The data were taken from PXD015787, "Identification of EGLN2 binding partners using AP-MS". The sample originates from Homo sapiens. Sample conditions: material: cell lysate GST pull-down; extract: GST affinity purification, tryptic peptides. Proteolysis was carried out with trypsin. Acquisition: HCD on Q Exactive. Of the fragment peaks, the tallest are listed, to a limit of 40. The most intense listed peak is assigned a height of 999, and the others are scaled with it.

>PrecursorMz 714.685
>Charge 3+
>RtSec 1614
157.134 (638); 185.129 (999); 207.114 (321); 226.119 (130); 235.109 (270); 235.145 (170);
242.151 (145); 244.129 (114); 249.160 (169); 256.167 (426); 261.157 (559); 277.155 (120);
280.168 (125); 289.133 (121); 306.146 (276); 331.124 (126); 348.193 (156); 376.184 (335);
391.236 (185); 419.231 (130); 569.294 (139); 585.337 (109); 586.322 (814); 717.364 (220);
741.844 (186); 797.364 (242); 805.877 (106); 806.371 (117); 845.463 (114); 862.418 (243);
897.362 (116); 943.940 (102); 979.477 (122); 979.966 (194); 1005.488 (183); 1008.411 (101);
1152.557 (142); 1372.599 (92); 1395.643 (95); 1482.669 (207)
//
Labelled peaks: 261.157 -> y2 +NK | 376.184 -> y3 +N[+0.9840] | 586.322 -> y5 +PI | 717.364 -> y6 +M | 845.463 -> y7 +K | 1005.488 -> y8 +C[+57.0215] | 1152.557 -> y9 +F | 1395.643 -> y11 +DQ | 1482.669 -> y12 +S | 741.844 -> y12^2+ | 805.877 -> y13^2+ +Q | 943.940 -> y15^2+ +YL | 185.129 -> b2 +IA | 256.167 -> b3 +A | 419.231 -> b4 +Y | 244.129 -> y2-NH3 | 569.294 -> y5-NH3 | 797.364 -> y13-NH3^2+ | 157.134 -> a2 | 391.236 -> a4 | 207.114 -> internal-AY-CO | 235.109 -> internal-AY | 242.151 -> internal-LQ | 249.160 -> internal-YL-CO | 277.155 -> internal-YL | 289.133 -> internal-C[+57.0215]K | 306.146 -> internal-AAY | 331.124 -> internal-QSD | 348.193 -> internal-AYL
Top hit: IAAYLQSDQFC[+57.0215]KMPIN[+0.9840]NK [98%]
Modifications: carbamidomethylation on C11 and deamidation on N16; Explained intensity: 83%; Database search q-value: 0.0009